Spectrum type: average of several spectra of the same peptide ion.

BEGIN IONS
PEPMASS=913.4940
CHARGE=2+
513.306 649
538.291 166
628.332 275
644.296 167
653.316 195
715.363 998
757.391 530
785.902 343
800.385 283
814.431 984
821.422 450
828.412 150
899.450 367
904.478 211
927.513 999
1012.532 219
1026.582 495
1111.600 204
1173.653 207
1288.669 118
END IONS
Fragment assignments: 513.306 -> y5, 538.291 -> b6, 628.332 -> y6, 653.316 -> b7, 715.363 -> y7, 757.391 -> y14 2+, 785.902 -> y15 2+, 800.385 -> b8, 814.431 -> y8, 821.422 -> y16 2+, 899.450 -> b9, 904.478 -> precursor-H2O 2+, 927.513 -> y9, 1012.532 -> b10, 1026.582 -> y10, 1111.600 -> b11, 1173.653 -> y11, 1288.669 -> y12
Ranked matches: {"LAAGPQDFVIVSDPAVAR": "very high, 99%"}
Formula: C82H132N22O25
Matched intensity: 96%
Order not fixed by the main ion series: L1-A2, P5-Q6, P14-R18

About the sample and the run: Sample organism: Zea mays. Note that fragmentation was by CID.